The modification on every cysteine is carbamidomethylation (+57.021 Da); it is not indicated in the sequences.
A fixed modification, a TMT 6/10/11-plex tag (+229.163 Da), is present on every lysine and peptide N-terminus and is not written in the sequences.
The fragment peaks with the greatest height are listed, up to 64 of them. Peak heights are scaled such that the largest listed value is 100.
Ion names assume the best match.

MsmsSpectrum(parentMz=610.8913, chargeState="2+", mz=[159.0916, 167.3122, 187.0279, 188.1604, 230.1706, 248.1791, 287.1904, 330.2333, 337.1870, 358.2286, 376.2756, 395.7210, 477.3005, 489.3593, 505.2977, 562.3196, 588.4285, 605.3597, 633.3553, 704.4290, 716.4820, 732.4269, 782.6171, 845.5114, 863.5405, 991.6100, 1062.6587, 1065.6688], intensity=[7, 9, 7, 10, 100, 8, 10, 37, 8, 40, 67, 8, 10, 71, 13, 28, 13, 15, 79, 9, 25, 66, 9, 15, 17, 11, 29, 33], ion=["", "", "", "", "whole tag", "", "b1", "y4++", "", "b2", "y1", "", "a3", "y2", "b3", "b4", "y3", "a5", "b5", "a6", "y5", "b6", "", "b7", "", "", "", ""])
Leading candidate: GAFGAVIK
Certainty: 0.99
Also possible: nothing close
Mods: only the fixed ones
Formula: C52[13C]8H99N11[15N]2O13
Theoretical neutral mass: 1219.7694 Da
Precursor error: -1.1 ppm
Source protein: eIF-2-alpha kinase GCN2 (EIF2AK4, Q9P2K8)
Taxon: Homo sapiens
Observed mass: 1219.768 Da
Residues the ladder does not order: none

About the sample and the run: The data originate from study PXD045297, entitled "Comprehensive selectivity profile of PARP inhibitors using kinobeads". Sample source (organism): Homo sapiens. Sample conditions: material: lysate mix of HEK293, K-562, HepG2 cells and placenta; method: kinobeads pull-down, TMT labelled. The enzyme used for digestion was trypsin.